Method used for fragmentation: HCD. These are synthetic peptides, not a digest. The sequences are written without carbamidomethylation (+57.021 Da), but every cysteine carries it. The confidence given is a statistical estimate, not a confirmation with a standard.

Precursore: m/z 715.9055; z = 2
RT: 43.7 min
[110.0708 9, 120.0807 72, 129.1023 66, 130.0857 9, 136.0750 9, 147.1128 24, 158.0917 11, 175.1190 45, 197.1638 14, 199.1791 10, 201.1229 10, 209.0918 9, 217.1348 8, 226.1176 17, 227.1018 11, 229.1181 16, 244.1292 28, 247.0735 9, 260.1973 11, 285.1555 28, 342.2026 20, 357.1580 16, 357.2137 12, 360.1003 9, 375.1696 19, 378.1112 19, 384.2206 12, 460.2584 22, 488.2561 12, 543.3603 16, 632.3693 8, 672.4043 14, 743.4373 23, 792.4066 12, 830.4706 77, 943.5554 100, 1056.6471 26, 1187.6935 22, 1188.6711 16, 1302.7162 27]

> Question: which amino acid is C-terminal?
Arginine, symbol R.

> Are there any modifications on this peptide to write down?
None.

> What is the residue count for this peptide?
13 residues long.

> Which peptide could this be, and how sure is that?
KDMILSAEALALR, very strong

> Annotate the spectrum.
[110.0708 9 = ?, 120.0807 72 = ?, 129.1023 66 = ?, 130.0857 9 = ?, 136.0750 9 = ?, 147.1128 24 = ?, 158.0917 11 = y1-NH3, 175.1190 45 = y1, 197.1638 14 = ?, 199.1791 10 = ?, 201.1229 10 = internal LS, 209.0918 9 = ?, 217.1348 8 = ?, 226.1176 17 = b2-H2O, 227.1018 11 = b2-NH3, 229.1181 16 = ?, 244.1292 28 = b2, 247.0735 9 = internal DM, 260.1973 11 = ?, 285.1555 28 = ?, 342.2026 20 = ?, 357.1580 16 = b3-H2O, 357.2137 12 = ?, 360.1003 9 = ?, 375.1696 19 = b3, 378.1112 19 = ?, 384.2206 12 = ?, 460.2584 22 = a4, 488.2561 12 = b4, 543.3603 16 = y5, 632.3693 8 = ?, 672.4043 14 = y6, 743.4373 23 = y7, 792.4066 12 = ?, 830.4706 77 = y8, 943.5554 100 = y9, 1056.6471 26 = y10, 1187.6935 22 = y11, 1188.6711 16 = ?, 1302.7162 27 = y12]